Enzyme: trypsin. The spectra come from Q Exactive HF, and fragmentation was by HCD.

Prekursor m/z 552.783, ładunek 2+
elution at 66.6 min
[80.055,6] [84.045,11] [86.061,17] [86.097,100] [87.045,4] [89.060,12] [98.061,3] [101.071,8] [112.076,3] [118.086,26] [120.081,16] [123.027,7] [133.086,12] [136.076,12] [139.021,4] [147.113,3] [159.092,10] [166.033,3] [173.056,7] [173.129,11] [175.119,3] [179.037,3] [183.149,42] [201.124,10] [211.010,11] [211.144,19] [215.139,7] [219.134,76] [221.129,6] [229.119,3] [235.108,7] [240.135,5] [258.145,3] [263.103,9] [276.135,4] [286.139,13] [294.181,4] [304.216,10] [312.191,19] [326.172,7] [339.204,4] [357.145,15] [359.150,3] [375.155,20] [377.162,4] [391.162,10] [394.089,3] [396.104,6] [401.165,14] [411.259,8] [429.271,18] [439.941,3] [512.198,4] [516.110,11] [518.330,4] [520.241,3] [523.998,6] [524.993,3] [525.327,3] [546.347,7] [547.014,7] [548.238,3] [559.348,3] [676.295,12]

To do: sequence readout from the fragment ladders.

Precursor record: m/z 552.783 | charge 2+ | neutral mass 1103.551 Da.

y series | from C-terminus | start H2O + H+ (19.018):
y1 118.086: +99.068 = V
y2 219.134: +101.048 = T
y4 429.271: +210.137 = a gap, perhaps L/I + P
The whole peptide (MH+) lies 675.29 above the last y ion, matching an unread stretch

The b series goes from the N-terminus, and its starting value is a proton (1.007):
b2 173.056: +172.049 = a gap, perhaps D + G
b3 286.139: +113.083 = L/I
b4 401.165: +115.026 = D
b5 548.238: +147.073 = F
b6 676.295: +128.057 = Q

Sequence with mass gaps: [172.049]LDFQ[210.137]TV. Leu and Ile weigh the same, so both are written L.

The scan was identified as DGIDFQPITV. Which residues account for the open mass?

172.049: DG, 172.048 by calculation
210.137: PI, 210.137 by calculation
Peptide mass: 1103.550 Da (calculated).

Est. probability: 0.99
Ion assignments: 118.09 y1, 219.13 y2, 429.27 y4, 173.06 b2, 286.14 b3, 401.17 b4, 548.24 b5, 676.30 b6, 201.12 y2-H2O, 411.26 y4-H2O, 258.15 a3, 520.24 a5, 183.15 int PI-CO, 211.14 int PI, 215.14 int IT, 229.12 int ID, 235.11 int DF-CO, 263.10 int DF, 276.14 int FQ, 294.18 int PIT-H2O, 312.19 int PIT, 339.20 int QPI, 391.16 int DFQ, 84.05 immonium Q-NH3, 86.10 immonium L/I, 101.07 immonium Q, 120.08 immonium F